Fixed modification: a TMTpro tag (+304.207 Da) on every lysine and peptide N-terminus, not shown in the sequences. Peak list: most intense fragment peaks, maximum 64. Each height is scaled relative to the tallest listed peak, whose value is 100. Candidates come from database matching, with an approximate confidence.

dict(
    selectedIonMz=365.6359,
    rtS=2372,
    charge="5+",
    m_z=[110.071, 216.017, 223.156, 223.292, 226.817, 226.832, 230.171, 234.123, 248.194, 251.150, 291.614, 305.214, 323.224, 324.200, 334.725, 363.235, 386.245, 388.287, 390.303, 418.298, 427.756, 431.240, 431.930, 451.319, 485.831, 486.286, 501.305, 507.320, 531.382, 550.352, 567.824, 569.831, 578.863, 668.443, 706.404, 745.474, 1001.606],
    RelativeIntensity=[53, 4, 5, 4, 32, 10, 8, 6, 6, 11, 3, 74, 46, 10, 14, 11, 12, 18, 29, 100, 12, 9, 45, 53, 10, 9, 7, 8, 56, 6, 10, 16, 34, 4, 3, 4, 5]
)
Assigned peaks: 451.32 = y1; 485.83 = y3++; 550.35 = y4++; 578.86 = y5++; 386.25 = y5+++; 431.93 = y6+++; 418.30 = b1; 531.38 = b2; 668.44 = b3; 334.73 = b3++; 363.24 = b4++; 427.76 = b5++; 390.30 = a1; 223.16 = int. LH-CO; 251.15 = int. LH; 706.40 = int. GESK; 110.07 = imm(H); 305.21 = cleaved tag
Likeliest peptide: LLHGESKK
P(correct): 0.99
Share of listed intensity explained: 71%; Bond coverage: 6 of 7; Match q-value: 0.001; Residues whose order the peaks leave open: S6-K7

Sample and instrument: Digest: trypsin. The instrument in this experiment was Orbitrap Fusion Lumos.